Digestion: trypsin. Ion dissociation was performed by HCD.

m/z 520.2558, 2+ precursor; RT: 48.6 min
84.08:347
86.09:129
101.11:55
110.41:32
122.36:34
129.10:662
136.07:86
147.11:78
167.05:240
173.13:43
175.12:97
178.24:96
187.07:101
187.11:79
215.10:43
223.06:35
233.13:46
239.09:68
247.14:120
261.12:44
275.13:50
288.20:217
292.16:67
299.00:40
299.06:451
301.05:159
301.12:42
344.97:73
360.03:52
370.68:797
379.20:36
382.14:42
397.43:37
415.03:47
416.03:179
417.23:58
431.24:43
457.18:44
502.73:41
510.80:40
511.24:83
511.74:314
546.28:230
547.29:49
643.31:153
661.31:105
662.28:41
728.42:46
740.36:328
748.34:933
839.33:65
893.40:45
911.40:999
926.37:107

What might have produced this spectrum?
KYSDEELR
Conf.: 0.99

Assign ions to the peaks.
- imm. K-NH3, 84.08
- imm. L/I, 86.09
- a1, 101.11
- imm. Y, 136.07
- y1, 175.12
- b2-NH3, 275.13
- y2, 288.20
- b2, 292.16
- b3, 379.20
- y3, 417.23
- p-H2O(2+), 511.24
- p-NH3(2+), 511.74
- y4, 546.28
- y5-H2O, 643.31
- y5, 661.31
- y6, 748.34
- y7-H2O, 893.40
- y7, 911.40